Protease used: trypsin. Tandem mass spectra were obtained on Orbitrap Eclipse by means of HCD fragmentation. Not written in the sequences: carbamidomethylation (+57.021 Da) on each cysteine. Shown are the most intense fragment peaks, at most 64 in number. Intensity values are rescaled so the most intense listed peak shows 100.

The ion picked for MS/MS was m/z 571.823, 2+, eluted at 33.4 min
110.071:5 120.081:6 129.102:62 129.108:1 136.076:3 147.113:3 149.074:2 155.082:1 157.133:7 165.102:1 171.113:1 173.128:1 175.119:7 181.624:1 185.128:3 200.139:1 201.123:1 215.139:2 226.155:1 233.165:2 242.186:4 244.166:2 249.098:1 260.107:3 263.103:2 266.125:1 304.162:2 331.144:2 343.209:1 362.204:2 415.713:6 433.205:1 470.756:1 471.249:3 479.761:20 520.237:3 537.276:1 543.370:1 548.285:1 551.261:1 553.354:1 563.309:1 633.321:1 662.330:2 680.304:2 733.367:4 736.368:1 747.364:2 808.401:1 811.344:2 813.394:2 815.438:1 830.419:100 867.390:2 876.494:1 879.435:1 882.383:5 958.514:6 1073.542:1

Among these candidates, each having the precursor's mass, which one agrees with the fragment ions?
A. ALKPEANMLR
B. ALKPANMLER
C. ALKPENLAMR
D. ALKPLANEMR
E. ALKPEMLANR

B
How many b and y ions match? 7 for A, 10 for B, 7 for C, 7 for D and 7 for E.

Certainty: near certain, 99%
Ion assignments: 175.119 y1 +R, 304.162 y2 +E, 548.285 y4 +ML, 662.330 y5 +N, 733.367 y6 +A, 830.419 y7 +P, 415.713 y7 2+, 958.514 y8 +K, 479.761 y8 2+, 185.128 b2 +AL, 813.394 y7-NH3, 470.756 y8-H2O 2+, 471.249 y8-NH3 2+, 157.133 a2, 563.309 precursor-NH3 2+, 226.155 internal-KP, 242.186 internal-LK